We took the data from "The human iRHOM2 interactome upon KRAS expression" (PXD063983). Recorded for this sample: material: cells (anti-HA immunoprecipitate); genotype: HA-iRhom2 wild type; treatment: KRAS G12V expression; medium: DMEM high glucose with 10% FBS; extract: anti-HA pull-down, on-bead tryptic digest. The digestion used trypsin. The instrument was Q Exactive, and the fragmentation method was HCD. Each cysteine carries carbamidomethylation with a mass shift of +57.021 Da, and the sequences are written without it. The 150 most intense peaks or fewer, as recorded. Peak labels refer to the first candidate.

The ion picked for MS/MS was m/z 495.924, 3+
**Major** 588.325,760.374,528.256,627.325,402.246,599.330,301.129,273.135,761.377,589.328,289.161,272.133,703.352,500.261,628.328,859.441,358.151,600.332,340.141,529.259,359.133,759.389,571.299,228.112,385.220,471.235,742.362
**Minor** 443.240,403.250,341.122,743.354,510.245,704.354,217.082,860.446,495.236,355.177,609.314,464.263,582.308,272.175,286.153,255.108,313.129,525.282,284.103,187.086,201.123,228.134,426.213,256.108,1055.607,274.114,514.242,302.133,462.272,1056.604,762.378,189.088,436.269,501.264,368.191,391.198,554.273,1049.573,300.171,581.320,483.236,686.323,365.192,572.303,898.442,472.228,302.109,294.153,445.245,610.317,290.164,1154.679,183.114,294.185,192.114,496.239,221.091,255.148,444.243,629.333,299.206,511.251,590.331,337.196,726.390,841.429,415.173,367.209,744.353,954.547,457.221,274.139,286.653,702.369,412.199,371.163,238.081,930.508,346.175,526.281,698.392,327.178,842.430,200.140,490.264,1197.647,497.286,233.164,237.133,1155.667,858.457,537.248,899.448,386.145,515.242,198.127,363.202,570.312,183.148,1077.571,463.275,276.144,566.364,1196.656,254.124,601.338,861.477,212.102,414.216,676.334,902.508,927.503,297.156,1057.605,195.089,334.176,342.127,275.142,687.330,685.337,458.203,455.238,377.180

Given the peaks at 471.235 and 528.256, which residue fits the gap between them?
A difference of 57.021 is observed; it matches glycine (G), residue mass 57.021.

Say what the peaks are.
  588.325 y4
  760.374 y6
  528.256 b5
  627.325 b6
  402.246 y3
  599.330 a6
  301.129 b2
  273.135 a2
  761.377 y6 iso1
  589.328 y4 iso1
  289.161 y2
  272.133 y2-NH3
  703.352 y5
  500.261 a5
  628.328 b6 iso1
  859.441 y7
  358.151 b3
  600.332 a6 iso1
  340.141 b3-H2O
  529.259 b5 iso1
  359.133 int GN(+0.98)W
  571.299 y4-NH3
  385.220 y3-NH3
  471.235 b4
  443.240 a4
  403.250 y3 iso1
  743.354 y6-NH3
  510.245 b5-H2O
  704.354 y5 iso1
  860.446 y7 iso1
  609.314 b6-H2O
  272.175 int WL-CO
  286.153 y4-NH3++
  228.134 int LN
  302.133 b2 iso1
  762.378 y6 iso2
  501.264 a5 iso1
  391.198 int YGLG
  300.171 int WL
  686.323 y5-NH3
  572.303 y4-NH3 iso1
  898.442 b9
  610.317 b6-H2O iso1
  290.164 y2 iso1
  221.091 int YG
  444.243 a4 iso1
  629.333 b6 iso2
  511.251 b5-H2O iso1
  590.331 y4 iso2
  726.390 b7
  744.353 y6-NH3 iso1
  274.139 a2 iso1
  286.653 y4-NH3++ iso1
  200.140 int LN-CO
  899.448 b9 iso1
  570.312 y4-H2O
  601.338 a6 iso2
  414.216 int WLN
  334.176 int YGL
  687.330 y5-NH3 iso1
  458.203 int VGN(+0.98)W

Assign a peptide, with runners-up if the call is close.
HYGLGVVGN(+0.98)WLNR - high

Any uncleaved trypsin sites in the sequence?
Missed sites: 0.

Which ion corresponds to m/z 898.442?
Ion b9 is the peak at m/z 898.442: the first 9 residues (HYGLGVVGN), charge 1+.

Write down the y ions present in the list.
y2, y3, y4, y5, y6 and y7.

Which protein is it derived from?
Inactive rhomboid protein 2 (RHBDF2, Q6PJF5), residues 368 to 380.